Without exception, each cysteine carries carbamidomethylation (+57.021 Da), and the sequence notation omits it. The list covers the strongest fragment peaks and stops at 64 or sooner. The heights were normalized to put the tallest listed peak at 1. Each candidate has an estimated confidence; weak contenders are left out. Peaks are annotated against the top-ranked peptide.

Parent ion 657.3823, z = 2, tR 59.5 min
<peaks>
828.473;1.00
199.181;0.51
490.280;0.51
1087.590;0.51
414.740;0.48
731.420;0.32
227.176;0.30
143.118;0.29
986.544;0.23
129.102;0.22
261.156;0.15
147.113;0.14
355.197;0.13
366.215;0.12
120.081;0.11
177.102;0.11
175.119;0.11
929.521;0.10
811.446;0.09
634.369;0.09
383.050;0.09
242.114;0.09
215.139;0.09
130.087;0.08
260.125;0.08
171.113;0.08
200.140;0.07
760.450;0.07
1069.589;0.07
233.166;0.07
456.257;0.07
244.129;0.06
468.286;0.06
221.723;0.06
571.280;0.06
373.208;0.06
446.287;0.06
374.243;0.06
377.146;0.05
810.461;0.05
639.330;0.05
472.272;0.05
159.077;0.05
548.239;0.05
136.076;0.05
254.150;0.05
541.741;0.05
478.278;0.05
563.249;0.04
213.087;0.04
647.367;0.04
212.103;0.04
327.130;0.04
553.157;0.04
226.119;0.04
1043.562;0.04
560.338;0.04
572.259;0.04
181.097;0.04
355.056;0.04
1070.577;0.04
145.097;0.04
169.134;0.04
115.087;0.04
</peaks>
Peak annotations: [(175.119, "y1 +R"), (478.278, "y4 +GVF"), (634.369, "y6 +GV"), (731.420, "y7 +P"), (366.215, "y7++"), (828.473, "y8 +P"), (414.740, "y8++"), (929.521, "y9 +T"), (986.544, "y10 +G"), (1087.590, "y11 +T"), (227.176, "b2 +IL"), (811.446, "y8-NH3"), (456.257, "y9-H2O++"), (1069.589, "y11-H2O"), (468.286, "b5-H2O"), (199.181, "a2"), (159.077, "int. TG"), (215.139, "int. LT"), (242.114, "int. TGT-H2O"), (254.150, "int. PGV"), (260.125, "int. TGT"), (373.208, "int. LTGT"), (120.081, "Imm-F")]
Top hit: ILTGTPPGVGVFR
How sure: secure
Modified residues: none
Elemental formula: C61H100N16O16
Theoretical neutral mass: 1312.7503 Da
Error: -0.2 ppm
Intensity explained: 58%
Bond coverage: 8 of 12
Residues whose order the peaks leave open: G8-V9, G10-F12

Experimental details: The specimen is from Homo sapiens. Recorded for this sample: material: liver tissue; method: LC-MS/MS, Q Exactive HF. The technique used to fragment the peptides was HCD.